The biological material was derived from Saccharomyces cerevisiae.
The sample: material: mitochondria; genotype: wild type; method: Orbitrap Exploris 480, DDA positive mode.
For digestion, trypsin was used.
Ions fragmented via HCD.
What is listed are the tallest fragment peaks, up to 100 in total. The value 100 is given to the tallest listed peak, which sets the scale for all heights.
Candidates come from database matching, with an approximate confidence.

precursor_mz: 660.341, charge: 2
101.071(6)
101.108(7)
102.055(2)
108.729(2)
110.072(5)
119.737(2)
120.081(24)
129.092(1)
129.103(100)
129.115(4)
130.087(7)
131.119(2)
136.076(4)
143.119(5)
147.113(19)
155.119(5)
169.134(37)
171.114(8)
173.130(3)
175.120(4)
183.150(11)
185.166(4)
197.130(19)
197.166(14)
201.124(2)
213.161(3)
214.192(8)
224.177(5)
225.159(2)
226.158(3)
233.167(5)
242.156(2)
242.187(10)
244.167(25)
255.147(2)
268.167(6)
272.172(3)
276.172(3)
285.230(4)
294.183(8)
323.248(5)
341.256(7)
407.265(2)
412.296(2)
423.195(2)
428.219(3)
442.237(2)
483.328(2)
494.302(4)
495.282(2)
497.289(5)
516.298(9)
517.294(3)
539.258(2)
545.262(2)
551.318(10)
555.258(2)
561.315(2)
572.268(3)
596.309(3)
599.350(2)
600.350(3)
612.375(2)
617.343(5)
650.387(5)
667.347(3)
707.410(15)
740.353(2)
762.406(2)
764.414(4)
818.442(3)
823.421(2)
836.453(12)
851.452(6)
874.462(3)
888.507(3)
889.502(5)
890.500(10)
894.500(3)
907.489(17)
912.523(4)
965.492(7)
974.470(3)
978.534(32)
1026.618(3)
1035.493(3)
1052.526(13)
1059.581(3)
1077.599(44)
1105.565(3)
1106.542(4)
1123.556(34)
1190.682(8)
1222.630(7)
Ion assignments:
- immonium F, 120.081
- immonium R, 129.115
- a2, 169.134
- y1, 175.120
- b2, 197.130
- y2-NH3, 255.147
- b3, 268.167
- y2, 272.172
- y4, 516.298
- y5, 617.343
- y6, 764.414
- y7, 851.452
- y8, 965.492
- y9-NH3, 1035.493
- y9, 1052.526
- y10-H2O, 1105.565
- y10-NH3, 1106.542
- y10, 1123.556
- y11, 1222.630
Sequence: PVASNSFTPFPR (confidence 0.99)
Modified residues: none
Chemical formula: C61H90N16O17
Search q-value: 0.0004
From protein: Dihydrolipoyllysine-residue succinyltransferase component of 2-oxoglutarate dehydrogenase complex, mitochondrial (KGD2, P19262)
Residues: 222-233
Protein's organism: Saccharomyces cerevisiae
Precursor neutral mass: 1318.667 Da
Termini: one end was not made by the enzyme
Stretches of unproven order: P9-F10